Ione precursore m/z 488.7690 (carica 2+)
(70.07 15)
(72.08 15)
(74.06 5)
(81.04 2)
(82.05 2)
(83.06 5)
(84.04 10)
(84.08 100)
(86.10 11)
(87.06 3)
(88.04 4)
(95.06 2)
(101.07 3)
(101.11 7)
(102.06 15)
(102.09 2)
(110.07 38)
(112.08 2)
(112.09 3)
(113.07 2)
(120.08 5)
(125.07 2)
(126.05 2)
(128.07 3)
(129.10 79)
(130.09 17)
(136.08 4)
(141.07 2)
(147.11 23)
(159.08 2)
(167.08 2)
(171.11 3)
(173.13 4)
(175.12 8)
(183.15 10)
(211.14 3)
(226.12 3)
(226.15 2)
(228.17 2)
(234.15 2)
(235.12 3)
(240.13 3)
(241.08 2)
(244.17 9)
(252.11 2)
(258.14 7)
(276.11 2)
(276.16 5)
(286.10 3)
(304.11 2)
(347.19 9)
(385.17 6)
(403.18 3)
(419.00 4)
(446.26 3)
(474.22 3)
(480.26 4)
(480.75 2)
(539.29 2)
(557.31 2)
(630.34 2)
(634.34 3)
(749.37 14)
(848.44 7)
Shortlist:
1. KVN[+0.9840]STVAEK: 0.99
Modifications: deamidation on N3; Theoretical neutral mass: 975.5237 Da; Precursor error: -0.2 ppm; Bond coverage: 7 of 8; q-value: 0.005; Source protein: Protein SSD1 (SSD1, P24276); Location: 889-897; Residues whose order the peaks leave open: S4-T5
Ion assignments: {"72.08": "V immonium", "74.06": "T immonium", "84.04": "E-H2O immonium", "84.08": "K-NH3 immonium", "101.11": "a1", "102.06": "E immonium", "129.10": "y1-H2O", "130.09": "y1-NH3", "147.11": "y1", "211.14": "b2-NH3", "228.17": "b2", "258.14": "y2-H2O", "276.16": "y2", "286.10": "internal-N[+0.9840]ST-H2O", "304.11": "internal-N[+0.9840]ST", "347.19": "y3", "446.26": "y4", "480.26": "precursor-NH3 2+", "630.34": "b6", "634.34": "y6", "749.37": "y7", "848.44": "y8"}

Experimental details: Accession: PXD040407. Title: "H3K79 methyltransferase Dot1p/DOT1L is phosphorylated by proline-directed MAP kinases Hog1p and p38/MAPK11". The sample originates from Saccharomyces cerevisiae. Sample details: material: purified Dot1p protein (gel band). Digestion of the proteins employed trypsin. The mass spectrometer used for acquisition was Q Exactive HF.